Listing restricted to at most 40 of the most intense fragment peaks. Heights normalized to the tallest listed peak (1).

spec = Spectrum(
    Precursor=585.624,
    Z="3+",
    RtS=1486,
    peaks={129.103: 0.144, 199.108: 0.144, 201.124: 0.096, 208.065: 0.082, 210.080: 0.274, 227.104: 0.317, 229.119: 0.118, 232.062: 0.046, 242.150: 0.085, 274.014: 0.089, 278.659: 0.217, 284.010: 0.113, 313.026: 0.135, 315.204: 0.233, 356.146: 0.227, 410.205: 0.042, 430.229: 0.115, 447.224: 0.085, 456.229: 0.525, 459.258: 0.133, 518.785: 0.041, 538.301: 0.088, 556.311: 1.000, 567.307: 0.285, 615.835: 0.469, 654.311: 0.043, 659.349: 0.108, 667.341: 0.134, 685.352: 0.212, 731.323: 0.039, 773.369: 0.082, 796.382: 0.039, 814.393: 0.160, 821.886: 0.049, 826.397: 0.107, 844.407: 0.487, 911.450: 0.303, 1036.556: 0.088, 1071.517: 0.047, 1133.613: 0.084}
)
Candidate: LDGEKETAPEEPGSPAK (confidence 0.99)
Calculated mass: 1753.8370 Da
Source protein: Beta-adducin (ADD2, P35612)
Protein positions: 579-595
Observed mass: 1753.850 Da
Identified fragments: {"y1-H2O": 129.103, "int(PE-CO)": 199.108, "a2": 201.124, "int(PE)": 227.104, "b2": 229.119, "y6²⁺": 278.659, "y3": 315.204, "int(PEE)": 356.146, "int(PGSPA)": 410.205, "int(KETA)": 430.229, "y9-H2O²⁺": 447.224, "y9²⁺": 456.229, "y5": 459.258, "y6-H2O": 538.301, "y6": 556.311, "b6-H2O": 654.311, "y7-H2O": 667.341, "y7": 685.352, "b7": 773.369, "y8-H2O": 796.382, "y8": 814.393, "b8-H2O": 826.397, "b8": 844.407, "y9": 911.450}

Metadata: In terms of species, the sample is from Homo sapiens. Ion dissociation was performed by HCD.